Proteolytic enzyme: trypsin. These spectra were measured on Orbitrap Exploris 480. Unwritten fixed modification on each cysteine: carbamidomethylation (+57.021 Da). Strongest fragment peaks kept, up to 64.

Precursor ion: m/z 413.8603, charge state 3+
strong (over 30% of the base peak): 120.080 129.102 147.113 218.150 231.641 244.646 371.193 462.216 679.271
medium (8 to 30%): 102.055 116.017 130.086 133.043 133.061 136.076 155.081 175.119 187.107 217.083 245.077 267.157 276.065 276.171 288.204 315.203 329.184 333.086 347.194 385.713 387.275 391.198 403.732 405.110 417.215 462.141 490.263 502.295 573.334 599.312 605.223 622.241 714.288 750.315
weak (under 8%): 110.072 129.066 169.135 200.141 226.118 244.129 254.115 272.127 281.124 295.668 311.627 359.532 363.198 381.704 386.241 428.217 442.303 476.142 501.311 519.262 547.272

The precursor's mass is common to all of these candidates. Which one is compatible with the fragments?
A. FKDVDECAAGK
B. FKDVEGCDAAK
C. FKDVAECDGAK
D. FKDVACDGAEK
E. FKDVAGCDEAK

E, that is, FKDVAGCDEAK. Ion types: b and y; matched: 5 for A, 6 for B, 7 for C, 7 for D and 11 for E.

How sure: 0.99
Peak identities:
147.113 y1
218.150 y2
347.194 y3
462.216 y4
622.241 y5
311.627 y5++
679.271 y6
750.315 y7
276.171 b2
391.198 b3
490.263 b4
129.102 y1-H2O
130.086 y1-NH3
200.141 y2-H2O
329.184 y3-H2O
605.223 y5-NH3
363.198 a3
129.066 AG internal
217.083 DE-CO internal
244.129 KD internal
245.077 DE internal
276.065 CD internal
333.086 GCD internal
405.110 CDE internal
476.142 CDEA internal
102.055 E immonium
120.080 F immonium
133.043 C(cam) immonium